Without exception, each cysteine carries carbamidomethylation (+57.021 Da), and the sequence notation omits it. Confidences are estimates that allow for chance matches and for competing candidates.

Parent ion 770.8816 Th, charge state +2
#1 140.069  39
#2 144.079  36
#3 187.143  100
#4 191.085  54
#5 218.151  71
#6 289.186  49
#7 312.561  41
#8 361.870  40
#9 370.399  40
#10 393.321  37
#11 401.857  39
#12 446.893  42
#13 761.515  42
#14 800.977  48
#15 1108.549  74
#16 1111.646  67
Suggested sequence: LTSMSEDELFVAAK (prob. 60%)
Identified fragments: 187.143 is a2, 1108.549 is y10, 218.151 is y2, 289.186 is y3

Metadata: The sample derives from Mycobacterium tuberculosis. Proteogenomic and multi-omics characterisation of Mycobacterium tuberculosis strain RUS_B0, a representative of the Beijing B0/W148 cluster, compared with reference strain H37Rv. Label-free proteomics of cultured cells was combined with genome and RNA-seq data to find expression differences, correct gene start sites and identify new genes; the H37Rv proteome came from a separate dataset. Sample details: material: cells; medium: Middlebrook 7H9 with OADC; extract: whole-cell lysate, in-gel trypsin digest. Proteins were digested with trypsin. Instrument = Q Exactive.